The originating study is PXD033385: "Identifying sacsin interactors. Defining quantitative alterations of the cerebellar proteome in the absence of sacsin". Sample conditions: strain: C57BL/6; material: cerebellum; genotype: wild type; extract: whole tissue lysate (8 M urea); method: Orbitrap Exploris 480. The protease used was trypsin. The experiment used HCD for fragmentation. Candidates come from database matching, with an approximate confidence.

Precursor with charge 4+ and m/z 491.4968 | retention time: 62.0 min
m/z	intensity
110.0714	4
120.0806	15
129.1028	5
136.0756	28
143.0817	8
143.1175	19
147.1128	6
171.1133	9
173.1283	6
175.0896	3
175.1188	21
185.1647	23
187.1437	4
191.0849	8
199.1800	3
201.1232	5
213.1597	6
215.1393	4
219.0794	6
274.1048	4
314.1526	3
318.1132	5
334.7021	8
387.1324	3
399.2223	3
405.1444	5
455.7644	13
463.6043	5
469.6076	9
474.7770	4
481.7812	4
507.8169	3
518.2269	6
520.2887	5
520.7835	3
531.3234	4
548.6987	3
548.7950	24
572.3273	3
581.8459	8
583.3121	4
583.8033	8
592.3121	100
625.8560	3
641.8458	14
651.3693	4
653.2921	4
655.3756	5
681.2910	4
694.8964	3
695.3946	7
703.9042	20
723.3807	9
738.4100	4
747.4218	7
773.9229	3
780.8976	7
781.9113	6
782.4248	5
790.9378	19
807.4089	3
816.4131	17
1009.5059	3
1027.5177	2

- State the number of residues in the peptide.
  Its length is 17 residues.

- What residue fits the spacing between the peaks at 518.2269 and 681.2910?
  Difference 163.0641, in line with tyrosine (Y) (residue mass 163.0633).

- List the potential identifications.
  1) ISMADYVSGELEHVTRR - 0.99

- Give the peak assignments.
  y1 +R (175.1188), y5(2+) (334.7021), y6(2+) +E (399.2223), y7(2+) +L (455.7644), y8(2+) +E (520.2887), y9(2+) +G (548.7950), y10(2+) +S (592.3121), y11(2+) +V (641.8458), y12(2+) +Y (723.3807), y13(2+) +D (780.8976), y14(2+) +A (816.4131), b2 +IS (201.1232), b5 +MAD (518.2269), b6 +Y (681.2910), y5-NH3 (651.3693), y10-H2O(2+) (583.3121), y10-NH3(2+) (583.8033), y14-H2O(2+) (807.4089), b3-H2O (314.1526), a2 (173.1283), a6 (653.2921), int. SM-CO (191.0849), int. SM (219.0794), int. SGE (274.1048), int. MAD (318.1132), int. SMAD (405.1444), imm(H) (110.0714), imm(Y) (136.0756)

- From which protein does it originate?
  ATP-dependent 6-phosphofructokinase, liver type (Pfkl, P12382, Mus musculus), residues 756 to 772.

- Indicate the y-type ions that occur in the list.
  y1, y5, y6, y7, y8, y9, y10, y11, y12, y13 and y14.

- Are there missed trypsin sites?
  1 (after R16).